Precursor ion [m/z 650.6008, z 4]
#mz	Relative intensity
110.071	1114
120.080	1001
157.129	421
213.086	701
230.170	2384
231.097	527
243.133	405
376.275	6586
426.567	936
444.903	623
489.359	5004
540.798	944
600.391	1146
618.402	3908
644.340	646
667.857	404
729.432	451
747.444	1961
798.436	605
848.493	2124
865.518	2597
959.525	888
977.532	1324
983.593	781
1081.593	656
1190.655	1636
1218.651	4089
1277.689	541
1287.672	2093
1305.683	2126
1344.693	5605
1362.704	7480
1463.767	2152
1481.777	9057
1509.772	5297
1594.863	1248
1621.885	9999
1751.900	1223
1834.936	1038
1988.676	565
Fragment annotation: y1 +K[+229.1629] 376.275; y2 +L 489.359; y3 +E 618.402; y4 +E 747.444; y5 +T 848.493; y6 +E 977.532; b3 +[+229.1629]-K[+229.1629]YD 865.518; b5 +TD 1081.593; b6 +H 1218.651; b7 +S 1305.683; b8 +G 1362.704; b9 +F 1509.772; b11 +IE 1751.900; y3-18 600.391; y4-18 729.432; y6-18 959.525; y9-17 1277.689; b7-18 1287.672; b7-18^2 644.340; b8-18 1344.693; b12-18 1834.936; a6 1190.655; a9 1481.777; internal-ET-18 213.086; internal-ET 231.097; internal-IE 243.133; H immonium 110.071; F immonium 120.080; whole tag 230.170
Proposed sequence: [+229.1629]-K[+229.1629]YDTDHSGFIETEELK[+229.1629], 0.99
Calculated mass: 2598.3786 Da
Explained intensity: 80%
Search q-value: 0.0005
Neutral mass: 2598.374 Da
Residues whose order the peaks leave open: K1-D3, T4-D5

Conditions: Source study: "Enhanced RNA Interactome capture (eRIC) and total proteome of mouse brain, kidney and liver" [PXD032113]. organism=Mus musculus. Conditions of this sample: strain: C57BL/6J; genotype: wild type. enzyme=trypsin. Measurements were performed with Orbitrap Fusion Lumos as the instrument.